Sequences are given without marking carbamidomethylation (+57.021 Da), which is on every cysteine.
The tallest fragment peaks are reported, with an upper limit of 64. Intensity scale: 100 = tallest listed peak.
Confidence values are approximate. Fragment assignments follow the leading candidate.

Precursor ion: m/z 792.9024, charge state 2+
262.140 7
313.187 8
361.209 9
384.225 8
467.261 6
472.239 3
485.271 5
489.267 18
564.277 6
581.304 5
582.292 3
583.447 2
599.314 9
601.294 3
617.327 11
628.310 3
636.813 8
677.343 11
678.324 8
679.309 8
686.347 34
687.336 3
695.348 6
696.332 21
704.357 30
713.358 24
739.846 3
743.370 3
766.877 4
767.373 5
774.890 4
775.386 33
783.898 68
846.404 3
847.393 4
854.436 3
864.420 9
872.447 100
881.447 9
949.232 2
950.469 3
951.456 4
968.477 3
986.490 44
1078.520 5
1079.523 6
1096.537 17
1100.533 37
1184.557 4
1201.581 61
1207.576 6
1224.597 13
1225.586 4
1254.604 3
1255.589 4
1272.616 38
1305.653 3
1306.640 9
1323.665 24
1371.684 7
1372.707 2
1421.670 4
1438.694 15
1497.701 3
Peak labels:
mz,ion
262.14,y2
313.19,b3
361.21,y3
384.23,b4
467.26,b5-H2O
472.24,y4-NH3
485.27,b5
489.27,y4
581.30,b6-H2O
582.29,b6-NH3
599.31,b6
601.29,y11++
617.33,y5
636.81,y12++
677.34,y13-H2O++
686.35,y13++
687.34,y6-NH3
695.35,b7-H2O
696.33,b7-NH3
704.36,y6
713.36,b7
743.37,y14++
783.90,prec-H2O++
854.44,y8-H2O
864.42,b9-NH3
872.45,y8
881.45,b9
950.47,b10-H2O
951.46,b10-NH3
968.48,b10
986.49,y9
1078.52,b11-H2O
1079.52,b11-H2O isotope
1096.54,b11
1100.53,y10
1184.56,y11-NH3
1201.58,y11
1207.58,b12-NH3
1224.60,b12
1254.60,y12-H2O
1255.59,y12-NH3
1272.62,y12
1305.65,b13-H2O
1306.64,b13-NH3
1323.67,b13
1371.68,y13
1421.67,b14-NH3
1438.69,b14
Likeliest peptide: VNVATNNPASQQVDK
Certainty: near certain
PTMs: none
Chemical formula: C65H109N21O25
Monoisotopic mass: 1583.7903 Da
Share of listed intensity explained: 89%
Observed mass: 1583.790 Da
Order not shown by the fragments: P8-A9

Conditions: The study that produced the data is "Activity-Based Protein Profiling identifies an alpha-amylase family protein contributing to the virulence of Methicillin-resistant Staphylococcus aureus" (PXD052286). Organism of origin: Staphylococcus aureus. Conditions of this sample: strain: USA300 JE2; material: cells; medium: tryptic soy agar with 100 mM MgCl2; time: 24 h growth; extract: streptavidin enrichment of probe-labelled proteins. The digest was prepared with trypsin. Tandem mass spectra were obtained on LTQ Orbitrap by means of CID fragmentation.